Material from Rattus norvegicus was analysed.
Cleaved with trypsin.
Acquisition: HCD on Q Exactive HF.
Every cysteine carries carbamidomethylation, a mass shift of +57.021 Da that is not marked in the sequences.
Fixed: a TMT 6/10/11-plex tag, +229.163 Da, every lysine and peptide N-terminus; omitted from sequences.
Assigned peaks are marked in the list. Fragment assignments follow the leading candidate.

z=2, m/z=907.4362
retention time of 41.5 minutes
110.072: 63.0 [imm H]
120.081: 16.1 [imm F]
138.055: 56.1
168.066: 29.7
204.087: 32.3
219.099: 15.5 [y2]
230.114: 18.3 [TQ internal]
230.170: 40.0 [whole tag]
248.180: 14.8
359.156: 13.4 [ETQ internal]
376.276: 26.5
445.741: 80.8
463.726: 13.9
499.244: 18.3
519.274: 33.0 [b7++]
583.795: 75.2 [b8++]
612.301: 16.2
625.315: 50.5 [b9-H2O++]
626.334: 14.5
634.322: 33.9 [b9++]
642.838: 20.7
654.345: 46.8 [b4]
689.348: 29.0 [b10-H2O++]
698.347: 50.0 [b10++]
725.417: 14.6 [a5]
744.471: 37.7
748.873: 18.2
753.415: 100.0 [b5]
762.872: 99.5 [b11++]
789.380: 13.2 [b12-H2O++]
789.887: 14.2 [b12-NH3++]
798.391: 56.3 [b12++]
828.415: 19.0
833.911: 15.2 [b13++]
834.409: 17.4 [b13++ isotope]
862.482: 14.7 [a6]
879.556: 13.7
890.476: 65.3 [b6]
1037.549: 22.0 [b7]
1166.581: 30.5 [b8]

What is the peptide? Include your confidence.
{"GYGFVHFETQEAAE": "confident"}

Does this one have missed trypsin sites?
The peptide contains none.

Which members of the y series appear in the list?
y2.